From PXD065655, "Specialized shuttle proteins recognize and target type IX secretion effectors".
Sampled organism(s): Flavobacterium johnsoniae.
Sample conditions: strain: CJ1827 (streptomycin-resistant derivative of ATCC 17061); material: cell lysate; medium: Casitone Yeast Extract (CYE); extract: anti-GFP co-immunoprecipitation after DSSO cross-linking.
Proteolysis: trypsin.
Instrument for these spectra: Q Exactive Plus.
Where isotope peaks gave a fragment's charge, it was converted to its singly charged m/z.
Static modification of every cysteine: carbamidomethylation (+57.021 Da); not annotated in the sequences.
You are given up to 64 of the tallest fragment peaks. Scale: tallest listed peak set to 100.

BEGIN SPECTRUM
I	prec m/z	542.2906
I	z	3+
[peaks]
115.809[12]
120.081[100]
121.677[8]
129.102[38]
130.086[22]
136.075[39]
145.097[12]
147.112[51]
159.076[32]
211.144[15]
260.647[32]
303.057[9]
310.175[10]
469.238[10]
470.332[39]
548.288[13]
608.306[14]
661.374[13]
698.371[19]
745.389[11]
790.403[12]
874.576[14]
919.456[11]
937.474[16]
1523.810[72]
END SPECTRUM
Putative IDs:
#1 TGADNYEKYLPLLK: 90%
Modified residues: none
Theoretical neutral mass: 1623.8508 Da
Share of listed intensity explained: 55%
From protein: Uncharacterized conserved protein YbbC, DUF1343 family (SAMN05444388_102378, A0A1M5J472)
Location: 43-56
Organism: Flavobacterium johnsoniae
What each peak is: 129.10 is y1-H2O; 130.09 is y1-NH3; 136.08 is Imm-Y; 147.11 is y1; 159.08 is b2; 211.14 is int LP; 470.33 is y4; 698.37 is y11^2; 874.58 is y7; 1523.81 is y13